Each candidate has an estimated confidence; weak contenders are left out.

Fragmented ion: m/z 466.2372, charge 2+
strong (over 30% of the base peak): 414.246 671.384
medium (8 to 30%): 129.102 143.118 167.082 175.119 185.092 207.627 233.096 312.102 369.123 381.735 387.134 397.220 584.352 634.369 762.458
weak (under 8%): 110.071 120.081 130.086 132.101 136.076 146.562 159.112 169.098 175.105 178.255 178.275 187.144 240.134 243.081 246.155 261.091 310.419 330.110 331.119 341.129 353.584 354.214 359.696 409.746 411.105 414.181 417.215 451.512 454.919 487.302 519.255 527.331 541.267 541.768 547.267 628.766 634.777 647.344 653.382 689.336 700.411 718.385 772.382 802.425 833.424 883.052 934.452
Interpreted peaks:
mz,ion
169.098,int PA
175.119,y1
207.627,y4^2
233.096,a2
240.134,int PAA
243.081,b2-H2O
246.155,y2
261.091,b2
330.110,b3-H2O
387.134,b4-H2O
397.220,y4-NH3
414.246,y4
527.331,y5
584.352,y6
671.384,y7
802.425,y8
Peptide call: EMSGLPAAR [99%]
Modified residues: none; Mass error: +0.6 ppm; Bond coverage: 7 of 8; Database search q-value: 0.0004; Source protein: Fatty acyl-CoA reductase 1 (FAR1, Q8WVX9); Residues: 449-457; Observed mass: 930.460 Da

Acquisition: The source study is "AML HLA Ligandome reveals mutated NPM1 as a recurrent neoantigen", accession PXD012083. The sample comes from Homo sapiens. Sample conditions: clinical group: acute myeloid leukemia; extract: HLA-bound peptides (immunoprecipitation). The peptides under study were measured in the absence of a protease digestion step. The peptide ions were fragmented by HCD.